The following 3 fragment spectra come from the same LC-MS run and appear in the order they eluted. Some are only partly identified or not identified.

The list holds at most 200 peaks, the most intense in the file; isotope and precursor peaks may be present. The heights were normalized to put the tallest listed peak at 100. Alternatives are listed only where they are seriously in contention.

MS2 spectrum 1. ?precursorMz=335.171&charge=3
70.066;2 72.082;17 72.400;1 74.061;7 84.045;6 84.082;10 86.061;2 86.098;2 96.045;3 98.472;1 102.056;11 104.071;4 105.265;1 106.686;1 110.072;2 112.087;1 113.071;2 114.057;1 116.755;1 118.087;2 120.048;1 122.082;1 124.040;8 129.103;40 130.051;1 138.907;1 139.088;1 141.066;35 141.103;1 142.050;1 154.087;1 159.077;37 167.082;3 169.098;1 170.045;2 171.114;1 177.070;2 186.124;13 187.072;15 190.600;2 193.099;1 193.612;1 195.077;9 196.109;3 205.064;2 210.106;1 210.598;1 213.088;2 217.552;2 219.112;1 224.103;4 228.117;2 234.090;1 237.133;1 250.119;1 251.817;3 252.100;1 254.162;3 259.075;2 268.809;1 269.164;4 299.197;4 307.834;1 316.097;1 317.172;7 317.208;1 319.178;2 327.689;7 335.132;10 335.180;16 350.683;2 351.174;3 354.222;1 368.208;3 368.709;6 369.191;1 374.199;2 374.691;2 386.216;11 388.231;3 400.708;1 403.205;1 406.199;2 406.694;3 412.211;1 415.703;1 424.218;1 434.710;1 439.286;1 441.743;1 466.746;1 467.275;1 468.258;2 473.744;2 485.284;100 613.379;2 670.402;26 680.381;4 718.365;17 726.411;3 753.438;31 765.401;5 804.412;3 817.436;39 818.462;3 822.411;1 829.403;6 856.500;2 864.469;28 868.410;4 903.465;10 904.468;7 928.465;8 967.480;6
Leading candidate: GEM(ox)GKPRNV - firm, 99%
Chemical formula: C40H70N14O14S; Intensity explained: 50%; Order not fixed by the main ion series: R7-N8
Peak identities: 118.087 y1; 388.231 y3; 485.284 y4; 613.379 y5; 670.402 y6; 817.436 y7; 473.744 y8 2+; 187.072 b2; 467.275 y4-H2O; 468.258 y4-NH3; 753.438 y7-CH4SO; 400.708 y7-NH3 2+; 928.465 y8-H2O; 441.743 y8-CH4SO 2+; 316.097 b3-H2O; 868.410 b8-H2O; 434.710 b8-H2O 2+; 159.077 a2; 177.070 int. M(ox)G-CO; 186.124 int. GK; 205.064 int. M(ox)G; 254.162 int. PR; 368.208 int. PRN; 70.066 imm. P; 72.082 imm. V; 84.045 imm. E-H2O; 84.082 imm. K-NH3; 102.056 imm. E; 112.087 imm. R-NH3

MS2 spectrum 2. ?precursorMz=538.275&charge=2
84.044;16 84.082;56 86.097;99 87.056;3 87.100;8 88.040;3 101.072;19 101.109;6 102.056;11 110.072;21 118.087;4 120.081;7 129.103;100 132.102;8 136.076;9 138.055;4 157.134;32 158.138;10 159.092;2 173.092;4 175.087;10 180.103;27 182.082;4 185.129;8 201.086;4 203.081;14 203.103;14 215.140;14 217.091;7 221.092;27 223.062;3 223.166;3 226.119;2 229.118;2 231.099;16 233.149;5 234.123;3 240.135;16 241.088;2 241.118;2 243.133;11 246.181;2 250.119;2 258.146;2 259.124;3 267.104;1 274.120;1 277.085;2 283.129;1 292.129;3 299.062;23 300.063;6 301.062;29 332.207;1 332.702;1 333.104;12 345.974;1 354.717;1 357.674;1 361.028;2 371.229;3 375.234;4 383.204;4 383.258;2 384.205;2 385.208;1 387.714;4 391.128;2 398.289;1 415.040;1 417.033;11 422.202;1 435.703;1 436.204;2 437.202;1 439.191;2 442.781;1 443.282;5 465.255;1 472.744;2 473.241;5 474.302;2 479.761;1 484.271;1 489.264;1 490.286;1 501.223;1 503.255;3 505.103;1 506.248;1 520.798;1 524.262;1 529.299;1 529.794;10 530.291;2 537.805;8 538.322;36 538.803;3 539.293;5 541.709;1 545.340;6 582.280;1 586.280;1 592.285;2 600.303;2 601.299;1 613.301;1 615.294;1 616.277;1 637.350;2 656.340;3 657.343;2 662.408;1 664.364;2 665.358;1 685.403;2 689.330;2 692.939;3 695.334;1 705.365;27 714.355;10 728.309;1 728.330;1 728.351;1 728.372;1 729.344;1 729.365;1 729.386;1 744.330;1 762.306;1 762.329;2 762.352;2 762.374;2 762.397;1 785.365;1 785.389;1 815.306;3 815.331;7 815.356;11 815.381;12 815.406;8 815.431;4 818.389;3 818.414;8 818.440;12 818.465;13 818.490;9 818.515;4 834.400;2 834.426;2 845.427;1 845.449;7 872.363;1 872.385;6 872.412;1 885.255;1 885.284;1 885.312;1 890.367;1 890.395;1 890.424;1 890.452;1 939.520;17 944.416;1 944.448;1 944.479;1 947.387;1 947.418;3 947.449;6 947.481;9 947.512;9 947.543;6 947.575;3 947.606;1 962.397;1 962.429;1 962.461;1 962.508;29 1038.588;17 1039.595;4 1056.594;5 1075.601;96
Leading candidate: TEAHFKETL - fair, 80%; alternatively KEWNEKEL - speculative, 5%
Peak identities (top candidate): 132.102 y1; 233.149 y2; 490.286 y4; 637.350 y5; 387.714 y6 2+; 845.449 y7; 231.099 b2; 439.191 b4; 714.355 b6; 422.202 b7 2+; 944.448 b8; 215.140 y2-H2O; 203.103 a2; 84.044 imm. E-H2O; 84.082 imm. K-NH3; 86.097 imm. L/I; 101.109 imm. K; 102.056 imm. E; 110.072 imm. H; 120.081 imm. F; 87.100 imm. L/I M+1

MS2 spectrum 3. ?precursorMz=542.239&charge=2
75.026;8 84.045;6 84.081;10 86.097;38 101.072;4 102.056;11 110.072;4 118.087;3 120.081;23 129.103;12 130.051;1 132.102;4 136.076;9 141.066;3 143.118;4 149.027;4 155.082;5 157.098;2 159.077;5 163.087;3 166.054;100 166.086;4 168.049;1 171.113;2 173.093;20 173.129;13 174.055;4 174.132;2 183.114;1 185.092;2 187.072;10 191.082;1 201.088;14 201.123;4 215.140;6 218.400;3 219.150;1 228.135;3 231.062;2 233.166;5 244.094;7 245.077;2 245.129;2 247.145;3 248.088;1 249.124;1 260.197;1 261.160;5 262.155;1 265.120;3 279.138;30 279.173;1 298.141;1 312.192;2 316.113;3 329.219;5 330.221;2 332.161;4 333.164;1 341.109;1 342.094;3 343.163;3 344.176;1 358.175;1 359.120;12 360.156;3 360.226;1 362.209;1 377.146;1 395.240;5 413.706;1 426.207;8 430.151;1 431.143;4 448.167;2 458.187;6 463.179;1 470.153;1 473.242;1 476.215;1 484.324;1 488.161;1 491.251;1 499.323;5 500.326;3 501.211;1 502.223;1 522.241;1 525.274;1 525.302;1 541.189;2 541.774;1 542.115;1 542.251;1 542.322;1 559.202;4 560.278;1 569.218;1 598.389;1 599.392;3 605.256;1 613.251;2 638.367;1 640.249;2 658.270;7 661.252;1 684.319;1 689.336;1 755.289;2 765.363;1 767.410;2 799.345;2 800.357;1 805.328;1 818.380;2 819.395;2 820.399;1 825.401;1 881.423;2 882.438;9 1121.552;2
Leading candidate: AEDDQVFLM(ox) - firm, 99%
Chemical formula: C46H70N10O18S; Intensity explained: 59%; Order not fixed by the main ion series: A1-E2
Peak identities: 166.054 y1; 279.138 y2; 426.207 y3; 525.274 y4; 201.088 b2; 316.113 b3; 431.143 b4; 559.202 b5; 658.270 b6; 215.140 y2-CH4SO; 362.209 y3-CH4SO; 819.395 y7-CH4SO; 173.093 a2; 219.150 int. VF-CO; 228.135 int. QV; 231.062 int. DD; 233.166 int. FL-CO; 244.094 int. DQ; 245.077 int. ED; 247.145 int. VF; 261.160 int. FL; 343.163 int. DQV; 359.120 int. DDQ; 360.226 int. VFL; 458.187 int. DDQV; 488.161 int. EDDQ; 84.045 imm. E-H2O; 86.097 imm. L/I; 101.072 imm. Q; 102.056 imm. E; 120.081 imm. F; 820.399 y7-CH4SO M+1

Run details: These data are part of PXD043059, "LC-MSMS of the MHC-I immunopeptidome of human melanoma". The material is from Homo sapiens. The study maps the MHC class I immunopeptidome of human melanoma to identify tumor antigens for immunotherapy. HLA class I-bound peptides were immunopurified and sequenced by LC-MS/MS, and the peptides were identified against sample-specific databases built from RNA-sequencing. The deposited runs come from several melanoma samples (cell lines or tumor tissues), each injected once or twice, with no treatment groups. Prep note: protease digestion skipped. Spectrometer: orbitrap.